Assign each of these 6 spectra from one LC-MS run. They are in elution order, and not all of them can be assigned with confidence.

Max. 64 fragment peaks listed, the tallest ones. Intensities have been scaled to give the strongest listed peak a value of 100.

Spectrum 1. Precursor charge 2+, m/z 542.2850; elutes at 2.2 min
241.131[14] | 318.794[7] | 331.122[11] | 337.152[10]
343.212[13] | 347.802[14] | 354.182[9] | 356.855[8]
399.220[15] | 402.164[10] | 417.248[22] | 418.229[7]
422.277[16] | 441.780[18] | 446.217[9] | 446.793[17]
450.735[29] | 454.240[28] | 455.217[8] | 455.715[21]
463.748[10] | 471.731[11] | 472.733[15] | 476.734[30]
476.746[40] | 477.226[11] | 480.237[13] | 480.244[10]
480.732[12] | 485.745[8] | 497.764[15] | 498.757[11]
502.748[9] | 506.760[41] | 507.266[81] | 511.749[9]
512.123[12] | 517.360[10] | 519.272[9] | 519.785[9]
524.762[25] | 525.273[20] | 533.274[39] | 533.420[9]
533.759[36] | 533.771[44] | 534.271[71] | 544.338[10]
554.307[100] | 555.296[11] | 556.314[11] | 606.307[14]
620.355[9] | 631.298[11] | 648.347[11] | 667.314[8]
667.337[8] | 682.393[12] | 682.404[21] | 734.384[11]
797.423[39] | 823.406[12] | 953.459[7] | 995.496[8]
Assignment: ASQDKHREL, 0.99
Mods: none
Explained intensity: 36%
Taxon: Mus musculus
Observed mass: 1082.555 Da
Peak labels:
m/z 417.248: y3
m/z 554.307: y4
m/z 682.404: y5
m/z 797.423: y6
m/z 399.220: y6²⁺
m/z 506.760: y8²⁺
m/z 402.164: b4
m/z 667.314: b6
m/z 823.406: b7
m/z 476.734: b8²⁺
m/z 454.240: y7-H2O²⁺
m/z 995.496: y8-NH3
m/z 497.764: y8-H2O²⁺
m/z 533.274: precursor-H2O²⁺
m/z 533.771: precursor-NH3²⁺

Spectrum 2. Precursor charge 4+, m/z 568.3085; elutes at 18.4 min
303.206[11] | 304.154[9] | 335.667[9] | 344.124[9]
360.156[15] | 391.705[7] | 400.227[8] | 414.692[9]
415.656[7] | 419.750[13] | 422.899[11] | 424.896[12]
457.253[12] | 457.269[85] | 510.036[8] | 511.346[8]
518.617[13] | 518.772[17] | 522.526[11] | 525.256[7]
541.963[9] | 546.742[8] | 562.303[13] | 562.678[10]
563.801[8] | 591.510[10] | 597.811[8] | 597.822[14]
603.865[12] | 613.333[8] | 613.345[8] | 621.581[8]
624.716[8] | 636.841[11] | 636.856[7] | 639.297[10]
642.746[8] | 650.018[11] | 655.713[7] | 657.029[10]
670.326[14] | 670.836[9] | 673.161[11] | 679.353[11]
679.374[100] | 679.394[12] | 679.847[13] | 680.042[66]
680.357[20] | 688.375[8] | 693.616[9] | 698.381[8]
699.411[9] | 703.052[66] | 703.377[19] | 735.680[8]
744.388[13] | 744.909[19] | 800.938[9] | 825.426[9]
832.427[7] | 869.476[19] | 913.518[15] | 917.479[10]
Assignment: YAAQVHLKSPFDPDNKRVKG, 0.90
Mods: none
Explained intensity: 47%
Taxon: Mus musculus
Observed mass: 2269.205 Da
Peak labels:
m/z 303.206: y3
m/z 913.518: y8
m/z 457.269: y8²⁺
m/z 636.841: y11²⁺
m/z 424.896: y11³⁺
m/z 680.357: y12²⁺
m/z 744.388: y13²⁺
m/z 800.938: y14²⁺
m/z 869.476: y15²⁺
m/z 679.374: y18³⁺
m/z 703.052: y19³⁺
m/z 670.326: b6
m/z 335.667: b6²⁺
m/z 679.353: b12²⁺
m/z 400.227: y7-NH3²⁺
m/z 613.333: b11-NH3²⁺
m/z 670.836: b12-NH3²⁺
m/z 563.801: precursor-H2O⁴⁺
m/z 360.156: internal PFD

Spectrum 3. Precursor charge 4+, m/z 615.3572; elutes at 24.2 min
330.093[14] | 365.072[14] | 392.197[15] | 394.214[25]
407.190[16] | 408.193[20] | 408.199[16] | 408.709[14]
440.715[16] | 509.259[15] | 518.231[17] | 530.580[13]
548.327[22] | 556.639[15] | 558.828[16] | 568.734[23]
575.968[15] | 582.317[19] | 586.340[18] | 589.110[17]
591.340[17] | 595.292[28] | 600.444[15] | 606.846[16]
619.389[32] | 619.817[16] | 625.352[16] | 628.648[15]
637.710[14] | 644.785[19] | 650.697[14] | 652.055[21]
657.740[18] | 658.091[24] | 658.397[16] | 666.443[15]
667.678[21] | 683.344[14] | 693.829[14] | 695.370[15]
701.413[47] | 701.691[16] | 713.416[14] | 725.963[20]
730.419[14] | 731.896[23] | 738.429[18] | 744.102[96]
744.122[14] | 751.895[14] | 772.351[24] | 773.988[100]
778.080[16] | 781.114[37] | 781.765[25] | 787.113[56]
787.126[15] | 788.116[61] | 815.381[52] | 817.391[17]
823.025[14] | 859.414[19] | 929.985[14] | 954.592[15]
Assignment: VEQMRNGPPVIHSGIKDLKVLK, 0.90
Mods: none
Explained intensity: 31%
Taxon: Mus musculus
Observed mass: 2457.400 Da
Peak labels:
m/z 600.444: y5
m/z 619.389: y11²⁺
m/z 773.988: y14²⁺
m/z 657.740: y18³⁺
m/z 701.413: y19³⁺
m/z 744.102: y20³⁺
m/z 787.113: y21³⁺
m/z 815.381: b7
m/z 408.193: b7²⁺
m/z 929.985: b17²⁺

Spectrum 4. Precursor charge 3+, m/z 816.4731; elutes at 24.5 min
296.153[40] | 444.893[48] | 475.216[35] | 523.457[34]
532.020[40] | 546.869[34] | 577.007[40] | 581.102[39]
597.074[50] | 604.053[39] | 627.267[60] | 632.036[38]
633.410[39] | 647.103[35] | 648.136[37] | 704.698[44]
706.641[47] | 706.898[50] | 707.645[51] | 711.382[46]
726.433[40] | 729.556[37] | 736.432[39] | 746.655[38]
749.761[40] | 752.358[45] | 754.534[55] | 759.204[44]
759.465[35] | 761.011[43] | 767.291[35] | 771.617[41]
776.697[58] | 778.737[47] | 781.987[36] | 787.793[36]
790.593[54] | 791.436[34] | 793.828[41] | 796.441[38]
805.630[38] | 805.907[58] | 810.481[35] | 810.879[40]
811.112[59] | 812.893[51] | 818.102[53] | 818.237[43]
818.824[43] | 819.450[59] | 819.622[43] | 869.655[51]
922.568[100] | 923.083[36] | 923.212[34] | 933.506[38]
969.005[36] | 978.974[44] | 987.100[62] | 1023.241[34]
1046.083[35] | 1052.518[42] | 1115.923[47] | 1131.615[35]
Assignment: SSVSNEALVPKQDLPQIKRPLK, 0.60; or something unlisted, 0.40
Observed mass: 2446.397 Da
Peak labels:
m/z 754.534: y6
m/z 546.869: y9²⁺
m/z 922.568: y16²⁺
m/z 987.100: y17²⁺
m/z 475.216: b5
m/z 1046.083: b19²⁺
m/z 810.481: precursor-H2O³⁺

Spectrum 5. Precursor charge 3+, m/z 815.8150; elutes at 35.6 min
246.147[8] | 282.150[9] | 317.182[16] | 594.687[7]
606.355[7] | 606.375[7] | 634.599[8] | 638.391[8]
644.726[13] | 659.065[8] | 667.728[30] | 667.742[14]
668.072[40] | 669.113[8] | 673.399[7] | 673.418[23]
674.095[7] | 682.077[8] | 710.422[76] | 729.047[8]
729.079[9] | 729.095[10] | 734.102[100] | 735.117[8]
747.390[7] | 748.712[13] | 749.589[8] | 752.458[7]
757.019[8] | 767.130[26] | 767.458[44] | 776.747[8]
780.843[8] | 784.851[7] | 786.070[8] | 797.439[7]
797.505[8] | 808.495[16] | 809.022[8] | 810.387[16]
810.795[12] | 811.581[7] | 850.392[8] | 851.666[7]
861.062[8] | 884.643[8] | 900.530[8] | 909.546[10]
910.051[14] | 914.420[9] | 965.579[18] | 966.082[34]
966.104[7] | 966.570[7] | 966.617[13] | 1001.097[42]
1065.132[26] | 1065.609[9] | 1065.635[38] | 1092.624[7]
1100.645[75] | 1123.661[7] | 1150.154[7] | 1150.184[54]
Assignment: TVKKIAIFGATGRTGLTTLAQAVQ, 0.60; or something unlisted, 0.40
Observed mass: 2444.423 Da
Peak labels:
m/z 246.147: y2
m/z 317.182: y3
m/z 965.579: b19²⁺
m/z 1001.097: b20²⁺
m/z 1065.132: b21²⁺
m/z 1100.645: b22²⁺
m/z 1150.184: b23²⁺
m/z 900.530: b18-NH3²⁺
m/z 966.082: b19²⁺ isotope
m/z 1065.635: b21²⁺ isotope

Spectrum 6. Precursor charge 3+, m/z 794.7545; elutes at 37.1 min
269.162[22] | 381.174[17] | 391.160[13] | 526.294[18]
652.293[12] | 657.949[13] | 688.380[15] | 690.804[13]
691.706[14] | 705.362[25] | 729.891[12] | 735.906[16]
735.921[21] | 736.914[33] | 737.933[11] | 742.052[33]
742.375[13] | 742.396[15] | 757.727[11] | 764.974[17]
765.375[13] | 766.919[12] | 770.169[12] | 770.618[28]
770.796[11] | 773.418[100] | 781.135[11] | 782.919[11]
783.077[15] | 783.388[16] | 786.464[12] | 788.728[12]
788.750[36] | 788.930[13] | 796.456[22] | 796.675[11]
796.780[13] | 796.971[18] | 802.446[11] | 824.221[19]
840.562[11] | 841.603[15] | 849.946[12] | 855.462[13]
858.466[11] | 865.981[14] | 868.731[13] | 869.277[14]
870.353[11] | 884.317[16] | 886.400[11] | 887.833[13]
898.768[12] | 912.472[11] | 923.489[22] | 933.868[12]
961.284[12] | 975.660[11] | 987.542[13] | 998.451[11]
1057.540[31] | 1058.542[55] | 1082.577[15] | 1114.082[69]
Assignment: GTSYKDLM[Oxidation]PHDLARAALSGLLH, 0.90
Mods: oxidation on M8
Explained intensity: 35%
Taxon: Mus musculus
Observed mass: 2381.242 Da
Peak labels:
m/z 269.162: y2
m/z 526.294: y5
m/z 735.906: y14²⁺
m/z 865.981: y16²⁺
m/z 923.489: y17²⁺
m/z 987.542: y18²⁺
m/z 742.052: y20³⁺
m/z 652.293: b6
m/z 765.375: b7
m/z 1057.540: b20²⁺
m/z 1114.082: b21²⁺
m/z 391.160: b4-H2O
m/z 773.418: precursor-CH4SO³⁺
m/z 788.750: precursor-H2O³⁺

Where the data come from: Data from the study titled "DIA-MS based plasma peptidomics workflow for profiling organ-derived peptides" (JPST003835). The sample was sourced from Mus musculus. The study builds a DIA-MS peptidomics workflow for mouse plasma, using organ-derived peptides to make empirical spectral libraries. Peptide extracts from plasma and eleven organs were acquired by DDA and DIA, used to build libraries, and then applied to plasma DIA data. Sample details: material: liver; extract: endogenous peptide extract. Note that the peptides were measured with no protease digestion. Instrument used: timsTOF HT.